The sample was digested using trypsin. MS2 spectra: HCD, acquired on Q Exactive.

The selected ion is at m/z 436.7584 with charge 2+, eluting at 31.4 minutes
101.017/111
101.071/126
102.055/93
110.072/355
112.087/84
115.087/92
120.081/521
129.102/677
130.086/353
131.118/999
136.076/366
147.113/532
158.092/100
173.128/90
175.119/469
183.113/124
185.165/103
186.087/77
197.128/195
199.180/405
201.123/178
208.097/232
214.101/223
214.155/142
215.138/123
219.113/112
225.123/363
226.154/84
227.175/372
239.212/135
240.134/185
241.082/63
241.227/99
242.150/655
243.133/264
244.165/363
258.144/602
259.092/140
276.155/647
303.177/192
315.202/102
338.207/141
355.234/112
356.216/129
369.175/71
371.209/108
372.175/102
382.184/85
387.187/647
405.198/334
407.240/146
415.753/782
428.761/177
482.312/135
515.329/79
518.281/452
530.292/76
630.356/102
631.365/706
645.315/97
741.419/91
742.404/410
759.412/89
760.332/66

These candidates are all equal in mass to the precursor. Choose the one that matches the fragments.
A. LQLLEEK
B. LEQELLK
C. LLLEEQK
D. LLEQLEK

The answer is A.

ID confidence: 0.98
Fragment assignments:
imm Q	101.071
imm E	102.055
y1-H2O	129.102
y1-NH3	130.086
y1	147.113
a2	214.155
b2-NH3	225.123
b2	242.150
y2-H2O	258.144
y2	276.155
b3-NH3	338.207
b3	355.234
internal LLE	356.216
y6-H2O^2	371.209
internal LEE	372.175
y3-H2O	387.187
y3	405.198
y4	518.281
y5	631.365
y6-H2O	741.419
y6-NH3	742.404